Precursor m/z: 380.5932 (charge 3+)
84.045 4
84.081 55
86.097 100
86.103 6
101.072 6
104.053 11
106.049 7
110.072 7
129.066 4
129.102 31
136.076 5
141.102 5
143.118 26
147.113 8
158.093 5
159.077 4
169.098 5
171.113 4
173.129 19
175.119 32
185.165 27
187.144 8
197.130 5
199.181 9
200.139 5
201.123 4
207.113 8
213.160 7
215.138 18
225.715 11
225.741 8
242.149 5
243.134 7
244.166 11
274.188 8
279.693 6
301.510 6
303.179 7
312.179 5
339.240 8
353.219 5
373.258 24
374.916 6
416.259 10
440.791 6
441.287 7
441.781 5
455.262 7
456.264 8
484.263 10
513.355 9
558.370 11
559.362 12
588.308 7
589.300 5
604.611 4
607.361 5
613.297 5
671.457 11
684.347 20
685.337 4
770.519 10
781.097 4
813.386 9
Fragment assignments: 84.05 = imm. Q-NH3, 84.08 = imm. K-NH3, 86.10 = imm. L/I, 101.07 = imm. Q, 158.09 = y1-NH3, 175.12 = y1, 274.19 = y2, 279.69 = y4 2+, 353.22 = b3-NH3, 373.26 = y3, 374.92 = parent-NH3 3+, 441.29 = y7-NH3 2+, 558.37 = y4, 671.46 = y5, 770.52 = y6
Putative peptide: KIQVIK(+57.02)VVR 90%
Modified residues: carbamidomethylation on K6; Bonds covered: 6 of 8; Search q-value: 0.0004; Taxon: Streptomyces peucetius; Residues the ladder does not order: K1-Q3

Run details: The sample was taken from Streptomyces peucetius subsp. caesius. Protein cleavage by trypsin. Instrument and fragmentation method: Q Exactive HF, HCD.